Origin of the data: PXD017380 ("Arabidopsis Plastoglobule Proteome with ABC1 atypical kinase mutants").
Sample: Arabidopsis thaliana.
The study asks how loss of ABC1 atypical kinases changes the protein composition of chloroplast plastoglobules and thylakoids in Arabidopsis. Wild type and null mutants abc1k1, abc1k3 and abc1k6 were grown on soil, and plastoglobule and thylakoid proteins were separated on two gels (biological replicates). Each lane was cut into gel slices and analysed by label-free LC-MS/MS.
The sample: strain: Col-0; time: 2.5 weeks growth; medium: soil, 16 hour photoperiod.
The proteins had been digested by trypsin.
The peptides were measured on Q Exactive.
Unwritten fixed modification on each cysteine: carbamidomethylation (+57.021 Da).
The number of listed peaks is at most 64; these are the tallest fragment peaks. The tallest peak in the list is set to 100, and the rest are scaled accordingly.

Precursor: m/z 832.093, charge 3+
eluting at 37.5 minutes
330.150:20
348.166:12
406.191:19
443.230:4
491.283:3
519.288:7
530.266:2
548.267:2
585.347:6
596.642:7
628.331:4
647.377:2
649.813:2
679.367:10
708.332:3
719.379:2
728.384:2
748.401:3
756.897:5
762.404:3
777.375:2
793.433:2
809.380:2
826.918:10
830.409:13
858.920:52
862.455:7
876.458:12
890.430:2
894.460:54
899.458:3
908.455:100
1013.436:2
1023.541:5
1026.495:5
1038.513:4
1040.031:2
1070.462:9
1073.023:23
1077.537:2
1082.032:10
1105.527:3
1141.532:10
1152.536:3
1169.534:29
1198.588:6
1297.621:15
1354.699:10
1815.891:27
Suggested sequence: YELLKPTSEHGVTGM(ox)GVPYSISI, high, 99%
Modifications: oxidation on M15
Formula: C112H176N26O36S
Explained intensity: 55%
Bonds covered: 13 of 22
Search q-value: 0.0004
Precursor neutral mass: 2493.257 Da
Residues whose order the peaks leave open: Y1-L3, P6-H10, P18-Y19, I21-I23
Annotation: b3 = 406.191; b4 = 519.288; b11^2 = 628.331; b5 = 647.377; y6 = 679.367; b13-H2O^2 = 719.379; b13^2 = 728.384; b14^2 = 756.897; b15^2 = 830.409; b16^2 = 858.920; b17-H2O^2 = 899.458; b17^2 = 908.455; b19^2 = 1038.513; b20-H2O^2 = 1073.023; b20^2 = 1082.032; b10 = 1198.588; b12 = 1354.699; b17 = 1815.891